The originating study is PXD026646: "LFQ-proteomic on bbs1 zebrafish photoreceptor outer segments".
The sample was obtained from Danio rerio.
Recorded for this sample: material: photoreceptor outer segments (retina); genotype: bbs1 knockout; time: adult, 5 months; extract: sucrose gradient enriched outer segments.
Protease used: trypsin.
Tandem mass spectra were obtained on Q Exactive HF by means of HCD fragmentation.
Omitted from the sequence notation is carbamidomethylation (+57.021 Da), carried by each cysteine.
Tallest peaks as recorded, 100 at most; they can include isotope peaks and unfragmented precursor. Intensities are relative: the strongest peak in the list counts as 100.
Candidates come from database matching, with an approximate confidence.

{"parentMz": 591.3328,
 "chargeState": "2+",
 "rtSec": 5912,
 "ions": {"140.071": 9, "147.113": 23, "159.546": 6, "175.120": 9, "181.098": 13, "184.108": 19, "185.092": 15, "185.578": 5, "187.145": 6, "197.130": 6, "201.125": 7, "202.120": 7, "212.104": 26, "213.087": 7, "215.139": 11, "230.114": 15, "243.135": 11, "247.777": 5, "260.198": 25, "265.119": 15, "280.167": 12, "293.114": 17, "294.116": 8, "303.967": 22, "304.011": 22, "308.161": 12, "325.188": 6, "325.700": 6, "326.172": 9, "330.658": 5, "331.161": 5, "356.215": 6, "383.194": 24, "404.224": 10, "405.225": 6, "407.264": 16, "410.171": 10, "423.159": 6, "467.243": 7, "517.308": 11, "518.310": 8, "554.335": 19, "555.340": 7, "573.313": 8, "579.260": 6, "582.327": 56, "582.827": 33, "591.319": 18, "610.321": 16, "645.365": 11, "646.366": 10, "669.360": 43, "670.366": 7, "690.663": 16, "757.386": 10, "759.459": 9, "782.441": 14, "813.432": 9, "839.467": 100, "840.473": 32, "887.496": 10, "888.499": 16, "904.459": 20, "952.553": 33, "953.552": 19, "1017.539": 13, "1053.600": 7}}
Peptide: QTIGLDFFLK
Confidence: firm, 99%
Could also be: none found
Elemental formula: C57H88N12O15
Error: +1.6 ppm
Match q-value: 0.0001
Order not shown by the fragments: none
Interpreted peaks: y1+ 147.113, internal TI-CO 187.145, internal TI-H2O 197.130, a2+ 202.120, b2-H2O+ 212.104, b2-NH3+ 213.087, internal TI 215.139, b2+ 230.114, y2+ 260.198, b3-H2O+ 325.188, b3-NH3+ 326.172, b4-NH3+ 383.194, y3+ 407.264, internal DFF 410.171, y4+ 554.335, y4+ 13C 555.340, prec-H2O++ 582.327, prec-H2O++ 13C 582.827, b6-H2O+ 610.321, y5+ 669.360, y5+ 13C 670.366, b7-H2O+ 757.386, y6+ 782.441, y7+ 839.467, y7+ 13C 840.473, b8-H2O+ 904.459, y8+ 952.553, y8+ 13C 953.552, b9-H2O+ 1017.539, y9+ 1053.600
Likely interfering peptide: YEELQITAGR, 2+, precursor 590.30. Ions: y1+ 175.120, b2+ 293.114, y4+ 404.224, y5+ 517.308, y6+ 645.365, y8+ 887.496